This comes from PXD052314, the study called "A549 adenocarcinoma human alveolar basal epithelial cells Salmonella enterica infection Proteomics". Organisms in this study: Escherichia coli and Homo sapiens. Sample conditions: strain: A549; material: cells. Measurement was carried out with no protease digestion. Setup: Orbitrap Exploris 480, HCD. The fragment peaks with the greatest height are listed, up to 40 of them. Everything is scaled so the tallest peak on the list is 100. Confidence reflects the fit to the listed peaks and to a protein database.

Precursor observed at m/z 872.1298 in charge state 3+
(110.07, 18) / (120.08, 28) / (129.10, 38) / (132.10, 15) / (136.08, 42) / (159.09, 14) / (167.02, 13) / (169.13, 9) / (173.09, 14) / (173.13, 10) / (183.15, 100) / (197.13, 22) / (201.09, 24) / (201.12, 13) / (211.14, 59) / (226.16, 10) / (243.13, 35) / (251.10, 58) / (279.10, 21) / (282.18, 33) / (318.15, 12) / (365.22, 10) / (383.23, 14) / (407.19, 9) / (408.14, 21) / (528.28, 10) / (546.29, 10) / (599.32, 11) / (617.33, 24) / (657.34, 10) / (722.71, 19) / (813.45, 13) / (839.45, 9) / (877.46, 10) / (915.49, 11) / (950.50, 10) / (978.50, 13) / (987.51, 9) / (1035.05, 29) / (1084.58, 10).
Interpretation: PLATYAPVISAEKAYHEQLTVAEI
Conf.: highly likely, 90%
Mods: none
Theoretical neutral mass: 2613.3690 Da
Precursor error: -0.6 ppm
Matched intensity: 62%
Backbone bonds with an ion: 7 of 23
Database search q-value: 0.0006
Observed mass: 2613.368 Da
Peak annotations: 132.10 y1; 1035.05 y19++; 211.14 b2; 282.18 b3; 383.23 b4; 546.29 b5; 617.33 b6; 813.45 b8; 243.13 y2-H2O; 365.22 b4-H2O; 528.28 b5-H2O; 599.32 b6-H2O; 183.15 a2; 169.13 int. PV-CO; 173.09 int. AT; 173.13 int. IS-CO; 197.13 int. PV; 201.09 int. AE; 201.12 int. IS; 110.07 H immonium; 136.08 Y immonium